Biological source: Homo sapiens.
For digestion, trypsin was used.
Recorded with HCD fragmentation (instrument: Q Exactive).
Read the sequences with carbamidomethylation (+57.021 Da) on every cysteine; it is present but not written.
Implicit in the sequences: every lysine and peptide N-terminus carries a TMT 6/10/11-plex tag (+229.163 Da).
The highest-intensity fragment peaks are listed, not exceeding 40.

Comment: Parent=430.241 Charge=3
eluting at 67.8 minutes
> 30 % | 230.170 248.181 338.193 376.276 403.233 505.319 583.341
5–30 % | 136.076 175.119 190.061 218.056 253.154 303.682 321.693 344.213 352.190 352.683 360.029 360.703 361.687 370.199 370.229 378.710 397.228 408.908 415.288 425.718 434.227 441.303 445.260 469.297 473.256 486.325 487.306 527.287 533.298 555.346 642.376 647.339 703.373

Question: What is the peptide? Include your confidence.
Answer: M[+15.9949]GVNHEK - 99%

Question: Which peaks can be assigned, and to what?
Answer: 376.28 -> y1 | 505.32 -> y2 | 642.38 -> y3 | 321.69 -> y3 2+ | 378.71 -> y4 2+ | 434.23 -> b2 | 533.30 -> b3 | 647.34 -> b4 | 487.31 -> y2-H2O | 370.20 -> y4-NH3 2+ | 370.23 -> b2-CH4SO | 469.30 -> b3-CH4SO | 583.34 -> b4-CH4SO | 408.91 -> precursor-CH4SO 3+ | 230.17 -> intact tag

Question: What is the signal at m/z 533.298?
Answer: m/z 533.298, ion b3, the first 3 residues (MGV), charge 1+.

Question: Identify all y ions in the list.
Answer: y1, y2, y3 and y4.